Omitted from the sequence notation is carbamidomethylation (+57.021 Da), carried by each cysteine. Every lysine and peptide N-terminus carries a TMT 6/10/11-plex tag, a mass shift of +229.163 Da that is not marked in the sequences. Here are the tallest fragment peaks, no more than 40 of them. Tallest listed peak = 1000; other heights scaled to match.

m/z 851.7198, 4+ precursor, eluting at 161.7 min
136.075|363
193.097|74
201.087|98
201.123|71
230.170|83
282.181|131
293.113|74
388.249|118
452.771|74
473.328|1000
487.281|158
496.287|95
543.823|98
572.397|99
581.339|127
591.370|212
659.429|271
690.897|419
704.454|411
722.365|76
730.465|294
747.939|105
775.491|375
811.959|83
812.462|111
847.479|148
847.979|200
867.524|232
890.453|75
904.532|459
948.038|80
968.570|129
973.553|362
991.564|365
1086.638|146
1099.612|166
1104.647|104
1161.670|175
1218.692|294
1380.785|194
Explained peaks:
- y2, 473.328
- y3, 572.397
- y4, 659.429
- y5, 730.465
- y6, 867.524
- y7, 968.570
- y8, 1099.612
- y11, 1380.785
- y11++, 690.897
- y13++, 811.959
- y14++, 847.479
- b3, 591.370
- b4, 704.454
- b5, 775.491
- b6, 904.532
- b7, 991.564
- b8, 1104.647
- b9, 1161.670
- b10, 1218.692
- b7-H2O, 973.553
- b8-H2O, 1086.638
- AE internal, 201.087
- SL internal, 201.123
- LPA internal, 282.181
- YE internal, 293.113
- immonium Y, 136.075
- intact tag, 230.170
- y13++ isotope, 812.462
- y14++ isotope, 847.979
Candidates, best first:
#1 LFTLAESLGGYESLAELPAIMTHASVPK | firm
Mods: only the fixed ones
Calculated monoisotopic mass: 3402.8515 Da
Precursor error: -0.4 ppm
Bonds covered: 18 of 27
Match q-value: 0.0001
Taxon: Felis catus
Observed mass: 3402.850 Da

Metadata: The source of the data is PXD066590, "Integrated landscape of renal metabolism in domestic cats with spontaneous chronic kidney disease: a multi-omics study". The material is from Felis catus. The digestion used trypsin. Spectra from Orbitrap Fusion Lumos.